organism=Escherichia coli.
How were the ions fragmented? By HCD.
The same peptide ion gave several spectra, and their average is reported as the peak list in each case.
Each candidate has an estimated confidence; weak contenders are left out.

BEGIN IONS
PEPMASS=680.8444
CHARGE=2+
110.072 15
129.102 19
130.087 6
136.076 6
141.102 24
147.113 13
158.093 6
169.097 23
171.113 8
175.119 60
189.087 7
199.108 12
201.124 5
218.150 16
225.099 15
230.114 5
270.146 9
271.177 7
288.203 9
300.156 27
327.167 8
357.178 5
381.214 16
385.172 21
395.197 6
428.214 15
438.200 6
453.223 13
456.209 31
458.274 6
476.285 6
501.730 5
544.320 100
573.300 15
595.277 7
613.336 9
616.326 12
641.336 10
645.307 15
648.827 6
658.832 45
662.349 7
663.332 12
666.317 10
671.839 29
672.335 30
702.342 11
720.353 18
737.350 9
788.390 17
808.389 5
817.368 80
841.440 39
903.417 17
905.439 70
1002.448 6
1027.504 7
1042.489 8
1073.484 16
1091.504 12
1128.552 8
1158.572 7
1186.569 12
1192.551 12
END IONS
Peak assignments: 175.12 = y(1); 288.20 = y(2); 544.32 = y(5); 788.39 = y(7); 903.42 = y(8); 189.09 = b(2); 458.27 = b(4); 573.30 = b(5); 702.34 = b(6); 817.37 = b(7); 1002.45 = b(9); 501.73 = b(9)++; 1073.48 = b(10); 1186.57 = b(11); 158.09 = y(1)-NH3; 271.18 = y(2)-NH3; 1042.49 = y(9)-NH3; 1158.57 = a(11); 671.84 = parent-H2O++; 672.34 = parent-NH3++; 201.12 = int SL
Best hit: TSLRDEN[Deamidated]GQAIR, high, 99%
Monoisotopic mass: 1359.6743 Da; Share of listed intensity explained: 42%; Cleavages seen: 8 of 11; Protein match: N-ethylmaleimide reductase (nemA, P77258); Organism: Escherichia coli; Order not fixed by the main ion series: T1-S2, L3-R4, G8-Q9